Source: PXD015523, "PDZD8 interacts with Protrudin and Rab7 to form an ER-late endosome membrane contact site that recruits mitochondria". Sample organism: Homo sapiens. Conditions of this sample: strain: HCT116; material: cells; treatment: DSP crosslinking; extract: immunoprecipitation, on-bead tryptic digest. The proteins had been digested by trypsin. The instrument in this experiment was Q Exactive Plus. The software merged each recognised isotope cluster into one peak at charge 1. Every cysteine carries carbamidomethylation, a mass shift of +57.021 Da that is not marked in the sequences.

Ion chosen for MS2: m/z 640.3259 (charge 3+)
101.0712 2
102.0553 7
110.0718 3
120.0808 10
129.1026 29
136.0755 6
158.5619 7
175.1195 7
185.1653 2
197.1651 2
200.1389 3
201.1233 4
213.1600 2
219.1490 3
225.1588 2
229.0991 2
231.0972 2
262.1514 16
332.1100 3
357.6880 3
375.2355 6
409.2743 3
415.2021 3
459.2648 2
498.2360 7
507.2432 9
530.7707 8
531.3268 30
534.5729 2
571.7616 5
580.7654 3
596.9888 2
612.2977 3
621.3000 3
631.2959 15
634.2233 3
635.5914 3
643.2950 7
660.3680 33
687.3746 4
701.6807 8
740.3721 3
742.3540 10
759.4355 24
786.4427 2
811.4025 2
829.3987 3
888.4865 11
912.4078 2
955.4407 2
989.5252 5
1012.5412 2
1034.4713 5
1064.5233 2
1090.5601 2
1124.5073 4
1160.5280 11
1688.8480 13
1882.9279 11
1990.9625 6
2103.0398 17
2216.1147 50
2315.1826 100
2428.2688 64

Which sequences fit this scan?
WRGENVSTTEVEGVLSR
Match confidence: almost certain

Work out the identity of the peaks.
mz,ion
175.1195,y1
262.1514,y2
375.2355,y3
531.3268,y5
660.3680,y6
759.4355,y7
888.4865,y8
989.5252,y9
1090.5601,y10
643.2950,b5
742.3540,b6
829.3987,b7
415.2021,b7++
1160.5280,b10
580.7654,b10++
507.2432,b9-H2O++
571.7616,b10-H2O++
621.3000,b11-H2O++
102.0553,imm. E